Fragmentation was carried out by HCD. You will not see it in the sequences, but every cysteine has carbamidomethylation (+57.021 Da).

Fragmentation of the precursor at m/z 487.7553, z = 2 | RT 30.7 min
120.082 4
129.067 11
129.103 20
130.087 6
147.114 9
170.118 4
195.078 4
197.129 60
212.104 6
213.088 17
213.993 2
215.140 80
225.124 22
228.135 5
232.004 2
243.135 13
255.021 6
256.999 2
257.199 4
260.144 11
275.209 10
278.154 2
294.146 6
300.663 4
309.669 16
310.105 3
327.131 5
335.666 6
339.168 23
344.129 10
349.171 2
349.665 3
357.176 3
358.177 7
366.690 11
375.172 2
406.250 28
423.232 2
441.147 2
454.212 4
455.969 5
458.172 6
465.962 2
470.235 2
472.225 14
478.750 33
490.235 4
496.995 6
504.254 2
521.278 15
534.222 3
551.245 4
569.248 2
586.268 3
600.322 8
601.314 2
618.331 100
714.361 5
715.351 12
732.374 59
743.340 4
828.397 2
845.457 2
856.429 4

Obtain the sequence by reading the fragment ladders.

The neutral mass of the precursor (m/z 487.7553, 2+) is 973.496 Da.

y series from the C-terminal end, starting value H2O + H+ (19.018):
y1 147.114: +128.096 = K
y2 275.209: +128.095 = K
y3 406.250: +131.041 = M
y4 521.278: +115.028 = D
y5 618.331: +97.053 = P
y6 732.374: +114.043 = N
y7 845.457: +113.083 = L/I
Step from the last y ion to MH+: 129.05 = E

From a start of one proton (1.007), the b ions read from the N-terminal end:
b2 243.135: +242.128 = tentatively E + L/I, or K + N, order unknown
b3 357.176: +114.041 = N
b 828.397: +471.221 = unidentified residues
From the final b ion to the whole peptide (MH+ minus water): 128.10 = K

The matched sequence, EINPDMKK, has a theoretical mass of 973.490 Da. Telling L from I takes more than these masses.

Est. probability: 99%
Marked peaks: 618.331 y5, 215.140 a2, 732.374 y6, 478.750 precursor-18^2+, 406.250 y3, 339.168 b3-18, 225.124 b2-18, 129.103 y1-18, 213.088 int(PD), 309.669 y5^2+, 521.278 y4, 472.225 int(PDMK), 243.135 b2, 715.351 y6-17, 260.144 int(MK), 366.690 y6^2+, 275.209 y2, 344.129 int(PDM), 147.114 y1, 600.322 y5-18, 358.177 y6-17^2+, 212.104 int(NP), 458.172 int(NPDM), 130.087 y1-17, 228.135 int(IN), 714.361 y6-18, 327.131 int(NPD), 300.663 y5-18^2+, 551.245 b5-18, 257.199 y2-18, 357.176 b3, 845.457 y7, 423.232 y7^2+, 375.172 int(DMK), 828.397 b7, 504.254 y4-17